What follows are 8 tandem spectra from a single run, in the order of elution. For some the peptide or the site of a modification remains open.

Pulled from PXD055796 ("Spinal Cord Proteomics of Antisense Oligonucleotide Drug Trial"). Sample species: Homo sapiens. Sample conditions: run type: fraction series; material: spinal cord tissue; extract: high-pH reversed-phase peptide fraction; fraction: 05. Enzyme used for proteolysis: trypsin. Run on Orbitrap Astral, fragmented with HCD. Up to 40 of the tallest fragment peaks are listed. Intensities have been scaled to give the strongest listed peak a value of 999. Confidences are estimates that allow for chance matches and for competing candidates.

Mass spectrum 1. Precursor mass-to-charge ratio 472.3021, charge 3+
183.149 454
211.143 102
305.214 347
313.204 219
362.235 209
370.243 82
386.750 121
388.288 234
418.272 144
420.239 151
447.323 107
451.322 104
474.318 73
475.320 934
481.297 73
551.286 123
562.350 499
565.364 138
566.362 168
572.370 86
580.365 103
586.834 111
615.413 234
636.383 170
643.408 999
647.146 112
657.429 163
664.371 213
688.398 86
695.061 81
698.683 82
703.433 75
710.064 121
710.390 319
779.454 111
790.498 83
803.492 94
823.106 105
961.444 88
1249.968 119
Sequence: [+304.2071]-GLPAPIE[-18.0106]K[+304.2071]
ID confidence: 70%
Neutral mass: 1413.884 Da
Peak identities: y1 = 451.322, y2 = 562.350, y4 2+ = 386.750, b1 = 362.235, b2 = 475.320, b3 = 572.370, b4 = 643.408, y3-H2O = 657.429, a2 = 447.323, a4 = 615.413, internal LP-CO = 183.149, internal LP = 211.143, cleaved tag = 305.214

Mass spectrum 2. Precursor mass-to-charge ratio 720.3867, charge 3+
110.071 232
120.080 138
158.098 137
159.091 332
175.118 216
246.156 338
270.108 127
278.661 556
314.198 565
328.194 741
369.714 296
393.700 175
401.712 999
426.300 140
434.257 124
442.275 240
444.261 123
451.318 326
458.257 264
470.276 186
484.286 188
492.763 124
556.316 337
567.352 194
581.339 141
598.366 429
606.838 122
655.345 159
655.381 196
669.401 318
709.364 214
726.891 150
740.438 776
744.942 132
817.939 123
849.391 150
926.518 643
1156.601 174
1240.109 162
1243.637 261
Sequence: [+304.2071]-HNVM[+15.9949]ISTEWAAPNVLR with an M+1 precursor
ID confidence: 99%
Molecular formula: C89[13C]7H153N25[15N]2O27S
Calculated mass: 2157.1325 Da
Neutral mass: 2158.138 Da (M+1 peak)
Order not fixed by the main ion series: T7-E8, P12-L15
Peak identities: y1 = 175.118, y5 = 598.366, y6 = 669.401, y7 = 740.438, y8 = 926.518, y10 = 1156.601, y11 = 1243.637, b1 = 442.275, b2 = 556.316, b2 2+ = 278.661, b3 = 655.381, b3 2+ = 328.194, b4 2+ = 401.712, b5 2+ = 458.257, y4-NH3 = 484.286, y5-NH3 = 581.339, b6-H2O 2+ = 492.763, Imm-H = 110.071, Imm-W = 159.091

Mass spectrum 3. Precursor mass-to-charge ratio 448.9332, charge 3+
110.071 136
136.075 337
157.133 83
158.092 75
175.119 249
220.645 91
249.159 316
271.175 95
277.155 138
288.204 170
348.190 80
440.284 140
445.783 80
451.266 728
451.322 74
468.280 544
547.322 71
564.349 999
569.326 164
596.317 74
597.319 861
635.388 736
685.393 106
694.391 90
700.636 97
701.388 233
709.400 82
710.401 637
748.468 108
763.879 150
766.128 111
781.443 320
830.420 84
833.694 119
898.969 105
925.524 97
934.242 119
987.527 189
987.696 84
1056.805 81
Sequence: [+304.2071]-YELALYLR
ID confidence: 99%
Molecular formula: C58[13C]7H102N12[15N]2O16
Calculated mass: 1343.7774 Da
Precursor mass error: +0.3 ppm
Neutral mass: 1343.778 Da
Termini: one end was not made by the enzyme
Order not fixed by the main ion series: none
Peak identities: y1 = 175.119, y2 = 288.204, y3 = 451.266, y4 = 564.349, y5 = 635.388, y6 = 748.468, b1 = 468.280, b2 = 597.319, b3 = 710.401, b4 = 781.443, y1-NH3 = 158.092, y2-NH3 = 271.175, y4-NH3 = 547.322, a1 = 440.284, a2 = 569.326, internal LY-CO = 249.159, internal LY = 277.155, internal ALY = 348.190, Imm-Y = 136.075

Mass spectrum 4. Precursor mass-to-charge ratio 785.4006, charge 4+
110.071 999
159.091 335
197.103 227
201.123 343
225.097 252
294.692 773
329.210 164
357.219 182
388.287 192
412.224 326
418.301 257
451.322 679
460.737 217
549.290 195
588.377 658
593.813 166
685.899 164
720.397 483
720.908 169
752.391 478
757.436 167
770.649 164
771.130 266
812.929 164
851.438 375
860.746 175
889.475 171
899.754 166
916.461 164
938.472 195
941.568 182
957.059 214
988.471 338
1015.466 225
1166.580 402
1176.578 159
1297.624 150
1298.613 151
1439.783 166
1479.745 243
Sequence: [+304.2071]-IC[+57.0215]SWSLDMLSHPQDSM[+15.9949]ELVHK[+304.2071] with an M+1 precursor
ID confidence: 80%
Also possible: [+304.2071]-IC[+57.0215]SWSLDMLSHP[+15.9949]QDSMELVHK[+304.2071] with an M+1 precursor [5%]
The peaks do not settle the modification site.
Neutral mass: 3137.573 Da (M+1 peak)
Peak identities (top candidate): y1 = 451.322, y2 = 588.377, y2 2+ = 294.692, y10 2+ = 752.391, b1 = 418.301, b4 = 851.438, b5 = 938.472, b7 = 1166.580, b8 = 1297.624, y10-CH4SO = 1439.783, y10-CH4SO 2+ = 720.397, internal SH-CO = 197.103, internal SL = 201.123, internal SH = 225.097, Imm-H = 110.071, Imm-W = 159.091

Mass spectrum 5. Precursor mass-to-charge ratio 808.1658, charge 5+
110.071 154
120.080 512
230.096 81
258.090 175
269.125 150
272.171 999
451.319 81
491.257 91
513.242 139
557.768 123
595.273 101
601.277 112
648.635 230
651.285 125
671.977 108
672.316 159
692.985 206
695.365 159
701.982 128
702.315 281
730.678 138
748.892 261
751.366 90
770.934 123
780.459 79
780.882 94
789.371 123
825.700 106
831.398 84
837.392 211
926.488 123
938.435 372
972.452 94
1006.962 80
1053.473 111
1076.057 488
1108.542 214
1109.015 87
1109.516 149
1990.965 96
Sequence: [+304.2071]-GPC[+57.0215]PDGHFYLEHSAAC[+57.0215]LPC[+57.0215]FC[+57.0215]FGITSVC[+57.0215]QSTR with an M+1 precursor
ID confidence: 90%
Molecular formula: C168[13C]7H260N46[15N]2O52S5
Calculated mass: 4034.7955 Da
Neutral mass: 4035.793 Da (M+1 peak)
Order not fixed by the main ion series: G1-D5, G6-H7, F8-E11, H12-S13, P18-F22, G23-I24, S26-V27, Q29-R32
Peak identities: y4 = 491.257, y5 = 651.285, y7 = 837.392, y8 = 938.435, y10 = 1108.542, b5 = 831.398, b7 2+ = 513.242, b11 2+ = 789.371, b13 3+ = 601.277, b15 2+ = 972.452, b15 3+ = 648.635, b16 3+ = 701.982, b17 2+ = 1109.015, Imm-H = 110.071, Imm-F = 120.080, b16 3+ iso1 = 702.315, b17 2+ iso1 = 1109.516

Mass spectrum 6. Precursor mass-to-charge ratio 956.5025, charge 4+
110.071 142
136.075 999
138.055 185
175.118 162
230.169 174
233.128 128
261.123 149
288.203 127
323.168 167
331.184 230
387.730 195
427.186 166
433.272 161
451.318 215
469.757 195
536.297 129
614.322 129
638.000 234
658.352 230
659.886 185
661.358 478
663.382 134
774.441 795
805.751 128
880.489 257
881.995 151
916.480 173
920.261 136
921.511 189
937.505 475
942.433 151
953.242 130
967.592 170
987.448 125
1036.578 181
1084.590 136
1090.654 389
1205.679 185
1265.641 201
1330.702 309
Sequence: [+304.2071]-QNNLYVQPYAC[+57.0215]YELGC[+57.0215]LLLDK[+304.2071]PETVGR with an M+1 precursor
ID confidence: 90%
Molecular formula: C158[13C]14H271N39[15N]4O50S2
Calculated mass: 3820.9777 Da
Neutral mass: 3821.981 Da (M+1 peak)
Order not fixed by the main ion series: Q7-L18, P22-G26
Peak identities: y1 = 175.118, y6 = 658.352, y7 = 1090.654, y8 = 1205.679, y9 2+ = 659.886, b1 = 433.272, b3 = 661.358, b4 = 774.441, b5 = 937.505, b6 = 1036.578, internal PY-CO = 233.128, internal PY = 261.123, Imm-Y = 136.075

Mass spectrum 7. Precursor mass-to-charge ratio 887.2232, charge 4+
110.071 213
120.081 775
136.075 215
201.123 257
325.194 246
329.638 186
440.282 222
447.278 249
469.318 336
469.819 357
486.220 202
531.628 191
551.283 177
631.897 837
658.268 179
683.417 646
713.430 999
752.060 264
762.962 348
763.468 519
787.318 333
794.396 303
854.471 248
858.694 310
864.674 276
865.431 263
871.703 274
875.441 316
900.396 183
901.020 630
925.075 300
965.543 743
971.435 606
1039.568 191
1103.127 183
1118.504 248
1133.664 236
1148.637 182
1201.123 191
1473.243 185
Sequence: [+304.2071]-SLK[+304.2071]PIDYVFEEPSISLFALEHC[+57.0215]EGR with an M+1 precursor
ID confidence: 90%
Molecular formula: C149[13C]14H252N34[15N]4O47S
Calculated mass: 3543.8569 Da
Neutral mass: 3544.864 Da (M+1 peak)
Order not fixed by the main ion series: S1-K3, P4-D6, F9-E10, P12-L16, H21-R25
Peak identities: y5 = 658.268, y5 2+ = 329.638, y6 = 787.318, y7 = 900.396, y8 = 971.435, y8 2+ = 486.220, y9 = 1118.504, b3 2+ = 469.318, b6 2+ = 631.897, b7 2+ = 713.430, b8 2+ = 762.962, b10 2+ = 901.020, b11 2+ = 965.543, b15-H2O 2+ = 1148.637, internal SI = 201.123, Imm-H = 110.071, Imm-F = 120.081, Imm-Y = 136.075, b3 2+ iso1 = 469.819, b8 2+ iso1 = 763.468

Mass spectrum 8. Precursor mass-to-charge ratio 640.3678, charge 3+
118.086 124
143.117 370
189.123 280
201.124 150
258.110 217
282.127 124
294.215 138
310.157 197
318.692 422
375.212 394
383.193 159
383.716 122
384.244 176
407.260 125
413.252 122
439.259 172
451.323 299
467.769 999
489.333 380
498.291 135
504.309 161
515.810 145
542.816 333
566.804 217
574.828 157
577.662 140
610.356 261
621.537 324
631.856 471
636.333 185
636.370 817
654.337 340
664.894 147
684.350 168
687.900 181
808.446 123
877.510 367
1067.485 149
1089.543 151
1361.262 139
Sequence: [+304.2071]-ALM[+15.9949]LQGVDLLADAVAV
ID confidence: 80%
Neutral mass: 1918.082 Da
Peak identities: y1 = 118.086, y2 = 189.123, b2 = 489.333, b3 = 636.370, b5 = 877.510